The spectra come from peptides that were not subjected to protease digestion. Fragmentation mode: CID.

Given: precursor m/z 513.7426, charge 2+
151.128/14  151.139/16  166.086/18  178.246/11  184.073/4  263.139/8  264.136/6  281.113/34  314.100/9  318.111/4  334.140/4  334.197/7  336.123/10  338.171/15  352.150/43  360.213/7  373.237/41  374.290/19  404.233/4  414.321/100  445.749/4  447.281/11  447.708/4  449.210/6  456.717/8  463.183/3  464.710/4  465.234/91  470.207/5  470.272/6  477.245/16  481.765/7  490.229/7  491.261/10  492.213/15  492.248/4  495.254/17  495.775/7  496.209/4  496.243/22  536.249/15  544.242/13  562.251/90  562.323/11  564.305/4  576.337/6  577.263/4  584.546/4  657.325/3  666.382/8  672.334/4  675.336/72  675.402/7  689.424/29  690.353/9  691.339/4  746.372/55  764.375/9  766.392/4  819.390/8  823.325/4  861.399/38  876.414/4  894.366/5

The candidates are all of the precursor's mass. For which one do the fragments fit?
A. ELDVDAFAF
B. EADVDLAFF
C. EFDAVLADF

Candidate C. In terms of matched b and y ions, the counts are 2 for A, 2 for B and 10 for C.

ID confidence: 99%
Peaks accounted for: y1 166.086 | y2 281.113 | y3 352.150 | y4 465.234 | y5 564.305 | b4 463.183 | b5 562.251 | b6 675.336 | b7 746.372 | b8 861.399 | y3-H2O 334.140 | b5-H2O 544.242 | b6-H2O 657.325